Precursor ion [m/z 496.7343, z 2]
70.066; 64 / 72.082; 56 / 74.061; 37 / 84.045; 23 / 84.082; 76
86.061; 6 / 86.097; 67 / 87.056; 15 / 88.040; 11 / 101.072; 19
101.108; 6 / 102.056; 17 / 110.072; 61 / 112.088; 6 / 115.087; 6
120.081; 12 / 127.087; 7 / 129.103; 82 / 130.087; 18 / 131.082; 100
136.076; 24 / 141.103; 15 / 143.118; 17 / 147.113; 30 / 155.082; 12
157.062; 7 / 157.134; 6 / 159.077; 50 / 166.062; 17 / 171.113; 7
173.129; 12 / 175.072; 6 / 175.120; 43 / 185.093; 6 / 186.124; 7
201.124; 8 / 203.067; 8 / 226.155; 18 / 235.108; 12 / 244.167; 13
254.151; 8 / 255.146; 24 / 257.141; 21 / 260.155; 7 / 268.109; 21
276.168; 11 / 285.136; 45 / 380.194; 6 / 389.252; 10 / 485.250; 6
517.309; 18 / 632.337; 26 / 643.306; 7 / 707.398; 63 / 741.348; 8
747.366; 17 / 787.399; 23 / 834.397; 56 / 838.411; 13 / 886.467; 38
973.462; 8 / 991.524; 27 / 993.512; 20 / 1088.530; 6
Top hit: SASDDQTIR, 0.99
Mass error: -3.0 ppm; Share of listed intensity explained: 32%; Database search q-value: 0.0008
Fragment matches:
131.082,a2
86.097,immonium L/I
834.397,y7
159.077,b2
175.120,y1
74.061,immonium T
632.337,y5
84.045,immonium Q-NH3
101.072,immonium Q
517.309,y4
747.366,y6
88.040,immonium D
389.252,y3
112.088,immonium R-NH3

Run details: The sample under study is from Mus musculus. Islets (~100 per mouse) lysed in RIPA, ethanol-precipitated, reduced/alkylated (TCEP/CAA), trypsin digested; nanoLC on 50 cm C18 column, 180 min gradient, Q Exactive Plus, top-10 data-dependent HCD, triplicate injections. The sample: strain: NOD; material: pancreatic islets. Cleavage enzyme: trypsin. These are deconvoluted peaks, so an ion of higher charge, the precursor included, can appear at its 1+ m/z.